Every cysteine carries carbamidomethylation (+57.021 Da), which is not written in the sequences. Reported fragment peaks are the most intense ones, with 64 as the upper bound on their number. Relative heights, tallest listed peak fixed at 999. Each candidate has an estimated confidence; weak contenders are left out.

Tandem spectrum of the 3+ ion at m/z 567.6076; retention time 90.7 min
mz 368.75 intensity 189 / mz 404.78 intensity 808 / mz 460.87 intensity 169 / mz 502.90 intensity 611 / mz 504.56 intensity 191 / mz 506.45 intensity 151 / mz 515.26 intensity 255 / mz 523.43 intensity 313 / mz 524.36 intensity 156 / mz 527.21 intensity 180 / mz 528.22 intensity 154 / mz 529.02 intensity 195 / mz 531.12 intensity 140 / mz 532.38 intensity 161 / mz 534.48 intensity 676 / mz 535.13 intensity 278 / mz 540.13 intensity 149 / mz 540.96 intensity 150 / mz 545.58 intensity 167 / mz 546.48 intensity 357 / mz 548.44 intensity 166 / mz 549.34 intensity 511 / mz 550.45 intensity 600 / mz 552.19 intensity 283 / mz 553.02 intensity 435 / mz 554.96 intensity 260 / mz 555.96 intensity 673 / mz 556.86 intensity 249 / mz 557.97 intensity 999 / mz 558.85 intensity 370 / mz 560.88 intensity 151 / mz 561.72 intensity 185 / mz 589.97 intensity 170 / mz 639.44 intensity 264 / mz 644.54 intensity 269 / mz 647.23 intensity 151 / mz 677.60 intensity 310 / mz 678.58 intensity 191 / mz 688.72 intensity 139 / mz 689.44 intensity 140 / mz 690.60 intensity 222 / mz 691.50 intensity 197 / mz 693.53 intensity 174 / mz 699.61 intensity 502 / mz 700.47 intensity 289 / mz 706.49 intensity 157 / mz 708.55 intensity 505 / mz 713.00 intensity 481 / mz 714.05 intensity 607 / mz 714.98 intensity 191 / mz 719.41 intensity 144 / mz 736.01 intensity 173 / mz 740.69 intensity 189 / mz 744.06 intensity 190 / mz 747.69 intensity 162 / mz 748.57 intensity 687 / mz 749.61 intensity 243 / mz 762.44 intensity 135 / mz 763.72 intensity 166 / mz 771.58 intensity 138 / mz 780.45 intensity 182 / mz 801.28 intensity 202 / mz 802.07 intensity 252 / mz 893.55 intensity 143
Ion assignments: 546.48 [y5] | 780.45 [y7] | 893.55 [y8] | 644.54 [y11²⁺] | 708.55 [y12²⁺] | 801.28 [y13²⁺] | 527.21 [b4]
Top hit: VWQLQDLSFQTAAR + a calcium ion in place of two protons (+37.947 Da) (site open), fairly high
Measured neutral mass: 1699.801 Da

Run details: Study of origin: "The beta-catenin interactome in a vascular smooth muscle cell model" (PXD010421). The sample is from Rattus norvegicus. Experimental condition: strain: A10 (ATCC CRL-1476); material: aortic vascular smooth muscle cells; medium: high glucose DMEM with 10% fetal bovine serum; treatment: anti-beta-catenin antibody pull-down; extract: immunoprecipitate eluate. Protease used: trypsin. Fragmentation by CID; spectra measured on LTQ Orbitrap Elite. The fragment scans are low resolution (about ±0.5 m/z).